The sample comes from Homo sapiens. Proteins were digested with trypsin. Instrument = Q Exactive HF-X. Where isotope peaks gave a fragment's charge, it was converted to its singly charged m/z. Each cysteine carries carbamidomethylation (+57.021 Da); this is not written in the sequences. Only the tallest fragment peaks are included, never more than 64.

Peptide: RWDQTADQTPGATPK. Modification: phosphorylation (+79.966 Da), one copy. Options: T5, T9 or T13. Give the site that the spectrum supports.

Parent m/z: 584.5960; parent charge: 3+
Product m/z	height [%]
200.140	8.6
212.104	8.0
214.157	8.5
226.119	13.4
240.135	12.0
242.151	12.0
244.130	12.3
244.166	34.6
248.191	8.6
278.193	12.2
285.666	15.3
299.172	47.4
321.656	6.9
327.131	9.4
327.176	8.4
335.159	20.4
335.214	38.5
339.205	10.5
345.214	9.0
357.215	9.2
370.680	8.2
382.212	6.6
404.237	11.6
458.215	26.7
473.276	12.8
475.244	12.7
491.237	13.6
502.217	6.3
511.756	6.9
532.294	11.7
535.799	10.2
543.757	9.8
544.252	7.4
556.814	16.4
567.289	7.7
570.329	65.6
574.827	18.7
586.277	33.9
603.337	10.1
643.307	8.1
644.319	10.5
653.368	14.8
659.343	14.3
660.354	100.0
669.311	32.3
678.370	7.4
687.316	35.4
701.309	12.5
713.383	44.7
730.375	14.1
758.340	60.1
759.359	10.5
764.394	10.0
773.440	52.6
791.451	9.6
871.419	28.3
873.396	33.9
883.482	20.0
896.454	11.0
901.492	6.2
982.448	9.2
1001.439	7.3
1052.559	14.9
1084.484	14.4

The ion evidence from b5 at 687.316, b7 at 873.396 and b8 at 1001.439 matches a modified T9 and not a modification on T5. Looking at y6^2 at 285.666, y5 at 473.276 and y6 at 570.329, the match is with T9, not with T13. The peptide is RWDQTADQT(+79.97)PGATPK; the site is T9.

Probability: 98%
Assigned peaks:
226.12 int PGA
244.17 y2
285.67 y6^2
335.16 b5-18^2
345.21 y3
370.68 b6-18^2
458.22 b3
473.28 y5
570.33 y6
586.28 b4
653.37 y7-98
669.31 b5-18
687.32 b5
873.40 b7
896.45 y9-98
1001.44 b8
1084.48 b9-98